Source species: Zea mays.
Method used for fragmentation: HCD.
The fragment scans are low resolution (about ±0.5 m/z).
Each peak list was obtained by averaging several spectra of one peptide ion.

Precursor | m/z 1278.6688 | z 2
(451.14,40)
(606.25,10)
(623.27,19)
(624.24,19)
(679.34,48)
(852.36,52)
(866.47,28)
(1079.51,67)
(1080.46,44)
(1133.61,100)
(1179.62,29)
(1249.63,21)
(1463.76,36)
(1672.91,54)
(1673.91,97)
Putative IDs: {"AAVSALQNQPIVN[+0.9840]AVIDGDDIIYR": 0.75, "AAVSALQN[+0.9840]QPIVNAVIDGDDIIYR": 0.05}
These differ only in where the modification sits.
Fragment matches under the best match:
ion	m/z
y3	451.14
b7-H2O	623.27
b7-NH3	624.24
y5	679.34
b9-NH3	866.47
y9	1079.51
y9 13C	1080.46
y11	1249.63
y13	1463.76
y15	1673.91